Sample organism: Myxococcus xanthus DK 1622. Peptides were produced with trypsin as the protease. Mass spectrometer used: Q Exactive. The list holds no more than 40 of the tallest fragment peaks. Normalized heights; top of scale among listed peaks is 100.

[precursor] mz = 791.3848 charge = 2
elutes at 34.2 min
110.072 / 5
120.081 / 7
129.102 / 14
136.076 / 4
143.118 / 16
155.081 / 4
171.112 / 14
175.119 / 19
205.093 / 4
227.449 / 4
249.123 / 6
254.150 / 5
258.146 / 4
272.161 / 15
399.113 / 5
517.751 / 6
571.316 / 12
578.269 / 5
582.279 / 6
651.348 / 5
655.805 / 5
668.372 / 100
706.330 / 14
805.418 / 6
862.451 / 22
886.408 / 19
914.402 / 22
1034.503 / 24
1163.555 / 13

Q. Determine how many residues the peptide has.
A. 15 amino acid residues.

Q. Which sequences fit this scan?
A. {"AVTFEGDGHPPEVAR": "very high, 99%"}

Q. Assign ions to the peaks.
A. 110.072 is H immonium; 120.081 is F immonium; 143.118 is a2+; 171.112 is b2+; 175.119 is y1+; 249.123 is int. TF; 254.150 is b3-H2O+; 272.161 is b3+; 517.751 is y10++; 571.316 is y5+; 582.279 is y11++; 651.348 is y6-NH3+; 655.805 is y12++; 668.372 is y6+; 706.330 is y13++; 805.418 is y7+; 862.451 is y8+; 886.408 is a9+; 914.402 is b9+; 1034.503 is y10+; 1163.555 is y11+

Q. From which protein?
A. DUF692 family protein (MXAN_4160, Q1D4T8), residues 276 to 290.